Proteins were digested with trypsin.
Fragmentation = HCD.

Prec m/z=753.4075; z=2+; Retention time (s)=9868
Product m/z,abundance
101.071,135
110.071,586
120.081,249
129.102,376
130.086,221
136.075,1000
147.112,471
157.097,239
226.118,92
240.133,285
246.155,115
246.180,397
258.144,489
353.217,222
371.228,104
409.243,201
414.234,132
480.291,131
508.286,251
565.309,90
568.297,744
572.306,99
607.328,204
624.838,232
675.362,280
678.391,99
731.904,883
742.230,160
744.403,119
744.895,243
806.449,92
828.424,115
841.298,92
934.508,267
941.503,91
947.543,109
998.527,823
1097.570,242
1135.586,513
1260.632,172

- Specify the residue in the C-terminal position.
  Lysine, i.e. K.

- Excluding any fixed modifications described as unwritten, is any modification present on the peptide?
  Yep: carbamylation on the N-terminus.

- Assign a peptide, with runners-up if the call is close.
  [Carbamyl]-LTLHGLQQYYVK (99%)

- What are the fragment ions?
  147.11 y1 | 246.18 y2 | 409.24 y3 | 572.31 y4 | 828.42 y6 | 941.50 y7 | 998.53 y8 | 1135.59 y9 | 568.30 y9^2+ | 624.84 y10^2+ | 675.36 y11^2+ | 157.10 b1 | 258.14 b2 | 371.23 b3 | 508.29 b4 | 565.31 b5 | 678.39 b6 | 806.45 b7 | 934.51 b8 | 1097.57 b9 | 1260.63 b10 | 130.09 y1-NH3 | 240.13 b2-H2O | 353.22 b3-H2O | 129.10 a1 | 480.29 a4 | 744.40 precursor-H2O^2+ | 744.90 precursor-NH3^2+ | 101.07 immonium Q | 110.07 immonium H | 136.08 immonium Y

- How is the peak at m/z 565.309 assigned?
  m/z 565.309 is assigned as b5, that is, the first 5 residues (LTLHG), charge 1+.

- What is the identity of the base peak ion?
  The ion at m/z 136.075 is immonium Y, corresponding to the immonium ion of tyrosine.

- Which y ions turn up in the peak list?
  y1, y2, y3, y4, y6, y7, y8, y9, y10 and y11.

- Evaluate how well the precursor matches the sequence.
  Error in ppm: -2.2 (calculated m/z 753.4092).